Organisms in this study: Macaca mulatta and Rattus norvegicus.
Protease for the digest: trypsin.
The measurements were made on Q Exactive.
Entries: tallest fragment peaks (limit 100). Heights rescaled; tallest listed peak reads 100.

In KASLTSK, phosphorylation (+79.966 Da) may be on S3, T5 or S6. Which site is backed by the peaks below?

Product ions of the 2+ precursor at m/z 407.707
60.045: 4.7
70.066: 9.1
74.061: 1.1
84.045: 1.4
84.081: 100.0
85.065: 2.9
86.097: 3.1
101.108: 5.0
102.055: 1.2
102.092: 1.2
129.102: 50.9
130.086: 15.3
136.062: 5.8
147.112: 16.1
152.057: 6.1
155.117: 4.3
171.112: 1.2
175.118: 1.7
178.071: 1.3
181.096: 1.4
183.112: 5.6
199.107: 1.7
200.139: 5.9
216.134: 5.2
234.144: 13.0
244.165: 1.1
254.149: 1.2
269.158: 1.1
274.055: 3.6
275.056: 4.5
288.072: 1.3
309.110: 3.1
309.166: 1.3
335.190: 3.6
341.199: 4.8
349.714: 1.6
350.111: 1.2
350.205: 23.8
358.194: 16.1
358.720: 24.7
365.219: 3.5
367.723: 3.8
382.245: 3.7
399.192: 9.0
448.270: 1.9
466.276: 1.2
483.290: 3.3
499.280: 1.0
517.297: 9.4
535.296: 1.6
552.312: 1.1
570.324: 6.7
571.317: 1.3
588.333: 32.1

The fragment evidence, y3 at 335.190 and y4 at 448.270, agrees with S3 but not with T5. Modification at S3 explains y2 at 234.144, y3 at 335.190 and y4 at 448.270; modification at S6 does not. The modification sits at S3, so the peptide is KAS[Phospho]LTSK.

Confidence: 0.99
Fragment ions: 147.112 y1; 234.144 y2; 335.190 y3; 448.270 y4; 200.139 b2; 129.102 y1-H2O; 130.086 y1-NH3; 216.134 y2-H2O; 517.297 y5-H3PO4; 588.333 y6-H3PO4; 183.112 b2-NH3; 269.158 b3-H3PO4; 350.111 b3-NH3; 382.245 b4-H3PO4; 483.290 b5-H3PO4; 570.324 b6-H3PO4; 101.108 a1; 358.720 parent-H3PO4++; 399.192 parent-NH3++; 60.045 Imm-S; 74.061 Imm-T; 84.081 Imm-K-NH3; 86.097 Imm-L/I